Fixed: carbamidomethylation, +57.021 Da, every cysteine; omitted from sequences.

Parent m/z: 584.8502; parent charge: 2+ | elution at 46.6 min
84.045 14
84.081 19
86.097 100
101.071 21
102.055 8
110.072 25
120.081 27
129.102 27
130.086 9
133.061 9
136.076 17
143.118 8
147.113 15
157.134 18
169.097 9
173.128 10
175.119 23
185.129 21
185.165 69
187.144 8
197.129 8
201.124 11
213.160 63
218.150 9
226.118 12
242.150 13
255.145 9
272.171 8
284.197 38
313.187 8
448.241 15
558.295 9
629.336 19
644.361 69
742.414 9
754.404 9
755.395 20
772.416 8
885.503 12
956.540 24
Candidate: VLALQPVTEAK, probability 99%
Formula: C53H93N13O16
Theoretical neutral mass: 1167.6863 Da
Backbone bonds with an ion: 7 of 10
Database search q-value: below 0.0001
Source protein: Cobalt-zinc-cadmium resistance protein (MXAN_0985, Q1DDM7)
Position in protein: 235-245
Stretches of unproven order: V1-L2, P6-V7, T8-E9
Marked peaks: {"84.045": "imm E-H2O", "84.081": "imm K-NH3", "86.097": "imm L/I", "101.071": "imm Q", "102.055": "imm E", "129.102": "y1-H2O", "130.086": "y1-NH3", "147.113": "y1", "157.134": "int(LA-CO)", "185.129": "int(LA)", "185.165": "a2", "197.129": "int(PV)", "201.124": "y2-NH3", "213.160": "b2", "218.150": "y2", "226.118": "int(QP)", "242.150": "int(LQ)", "284.197": "b3", "313.187": "int(ALQ)", "448.241": "y4", "644.361": "y6", "754.404": "y7-H2O", "755.395": "y7-NH3", "772.416": "y7", "885.503": "y8", "956.540": "y9"}

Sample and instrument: Source organism: Myxococcus xanthus DK 1622. Sample details: strain: DK1622 derivative. Proteins were proteolysed with trypsin. The data come from Q Exactive.